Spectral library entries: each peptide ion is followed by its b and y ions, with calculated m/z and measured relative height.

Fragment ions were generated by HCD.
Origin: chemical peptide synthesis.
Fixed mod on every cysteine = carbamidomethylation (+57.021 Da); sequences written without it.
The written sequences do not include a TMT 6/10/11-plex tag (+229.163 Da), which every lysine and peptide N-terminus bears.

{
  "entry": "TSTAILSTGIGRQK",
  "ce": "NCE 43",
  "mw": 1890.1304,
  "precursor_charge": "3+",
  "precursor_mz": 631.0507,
  "mz": [331.218, 359.232, 376.276, 418.250, 444.285, 494.809, 504.334, 519.298, 538.325, 590.335, 594.867, 651.409, 686.927, 694.409, 703.419, 717.457, 737.451, 758.438, 780.967, 816.503, 887.562, 903.535, 988.610, 1004.583, 1061.604, 1075.642, 1188.726, 1301.810, 1560.927],
  "height": [23, 6, 50, 15, 7, 4, 28, 30, 5, 100, 6, 5, 5, 4, 65, 6, 4, 6, 10, 16, 9, 5, 7, 3, 4, 18, 14, 6, 2],
  "annotation": ["b1", "y4++", "y1", "b2", "y6++", "y7++", "y2", "b3", "y8++", "b4", "y9++", "y10++", "y11++", "b12++", "b5", "y4", "y12++", "b13++", "y13++", "b6", "y6", "b7", "y7", "b8", "b9", "y8", "y9", "y10", "y13"]
}

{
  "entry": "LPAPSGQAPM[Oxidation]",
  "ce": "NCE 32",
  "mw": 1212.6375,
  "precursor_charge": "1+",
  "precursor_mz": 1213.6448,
  "mz": [166.053, 263.106, 334.143, 343.254, 440.307, 511.344, 519.223, 608.397, 695.429, 703.308, 752.450, 774.345, 871.398, 880.509, 951.546, 1048.599],
  "height": [2, 31, 8, 85, 18, 89, 2, 2, 18, 36, 18, 3, 39, 96, 100, 4],
  "annotation": ["y1", "y2", "y3", "b1", "b2", "b3", "y5", "b4", "b5", "y7", "b6", "y8", "y9", "b7", "b8", "b9"]
}

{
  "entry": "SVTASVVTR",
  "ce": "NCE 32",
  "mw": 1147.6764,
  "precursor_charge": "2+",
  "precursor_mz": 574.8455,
  "mz": [175.119, 276.167, 317.202, 375.235, 416.271, 474.303, 517.318, 561.336, 588.355, 632.373, 675.387, 733.420, 774.456, 832.489, 873.524, 974.572],
  "height": [66, 6, 30, 4, 24, 3, 18, 6, 22, 14, 75, 43, 100, 43, 67, 39],
  "annotation": ["y1", "y2", "b1", "y3", "b2", "y4", "b3", "y5", "b4", "y6", "b5", "y7", "b6", "y8", "b7", "b8"]
}

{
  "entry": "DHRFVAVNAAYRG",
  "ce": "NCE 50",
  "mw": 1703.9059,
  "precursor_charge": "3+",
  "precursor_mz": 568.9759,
  "mz": [232.140, 241.632, 319.682, 345.197, 393.216, 395.204, 442.751, 466.241, 478.269, 482.256, 527.803, 537.278, 584.825, 612.336, 620.343, 651.321, 750.389, 821.426, 920.495, 1054.599, 1067.563],
  "height": [7, 3, 11, 100, 5, 7, 14, 9, 26, 20, 15, 12, 41, 5, 7, 16, 10, 16, 10, 3, 11],
  "annotation": ["y2", "b2++", "b3++", "b1", "b4++", "y3", "b5++", "y4", "b6++", "b2", "b7++", "y5", "b8++", "y11++", "b9++", "y6", "y7", "y8", "y9", "b7", "y10"]
}

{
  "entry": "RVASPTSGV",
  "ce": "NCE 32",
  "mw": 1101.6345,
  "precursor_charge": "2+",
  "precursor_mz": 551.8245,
  "mz": [118.086, 175.108, 262.140, 322.208, 370.734, 386.271, 421.258, 460.240, 464.774, 493.285, 547.272, 556.377, 643.409, 841.509, 928.541, 985.563],
  "height": [24, 42, 37, 22, 10, 8, 69, 30, 87, 100, 12, 12, 30, 31, 17, 9],
  "annotation": ["y1", "y2", "y3", "b4++", "b5++", "b1", "b6++", "y5", "b7++", "b8++", "y6", "b3", "b4", "b6", "b7", "b8"]
}

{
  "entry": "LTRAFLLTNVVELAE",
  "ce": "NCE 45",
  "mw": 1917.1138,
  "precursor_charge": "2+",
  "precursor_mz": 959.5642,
  "mz": [148.060, 219.098, 343.254, 444.302, 522.842, 573.366, 600.403, 630.387, 671.440, 679.922, 729.456, 793.977, 818.509, 931.593, 1044.677, 1145.724, 1259.767, 1358.836],
  "height": [11, 10, 7, 3, 16, 30, 4, 100, 3, 15, 4, 1, 4, 6, 4, 4, 14, 2],
  "annotation": ["y1", "y2", "b1", "b2", "b7++", "b8++", "b3", "b9++", "b4", "b10++", "b11++", "b12++", "b5", "b6", "b7", "b8", "b9", "b10"]
}